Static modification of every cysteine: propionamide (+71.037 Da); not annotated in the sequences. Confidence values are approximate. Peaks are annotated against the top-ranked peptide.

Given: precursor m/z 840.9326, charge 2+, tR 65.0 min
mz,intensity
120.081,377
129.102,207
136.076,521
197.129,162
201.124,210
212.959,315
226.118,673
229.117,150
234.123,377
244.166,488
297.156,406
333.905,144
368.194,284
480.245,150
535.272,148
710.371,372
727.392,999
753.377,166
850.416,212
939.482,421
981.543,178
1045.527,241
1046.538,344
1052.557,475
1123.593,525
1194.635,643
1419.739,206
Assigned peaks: y5 535.272, y7 +FA 753.377, y9 +VS 939.482, y10 +L 1052.557, y11 +A 1123.593, y12 +A 1194.635, y14 +PQ 1419.739, y14^2 710.371, y1-H2O 129.102, a2 234.123, int PQA 297.156, int PQAA 368.194, imm F 120.081
Best match: NFPQAALVSFATTGEK (confidence 90%)
Mass error: -0.7 ppm
Backbone bonds with an ion: 7 of 15
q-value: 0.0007
Source protein: ER membrane protein complex subunit 1 (EMC1, A0A3Q1M901)
Residues whose order the peaks leave open: N1-F2, P3-Q4, V8-S9, F10-A11, T12-K16

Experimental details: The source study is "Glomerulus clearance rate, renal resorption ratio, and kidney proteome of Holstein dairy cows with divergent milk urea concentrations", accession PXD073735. The sample comes from Bos taurus. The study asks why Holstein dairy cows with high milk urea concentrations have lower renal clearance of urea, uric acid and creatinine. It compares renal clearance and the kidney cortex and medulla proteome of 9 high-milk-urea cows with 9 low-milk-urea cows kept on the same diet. Experimental condition: strain: German Holstein; material: kidney cortex and medulla; medium: total mixed ration, 15% crude protein. The enzyme used for digestion was trypsin. Run on Q Exactive HF.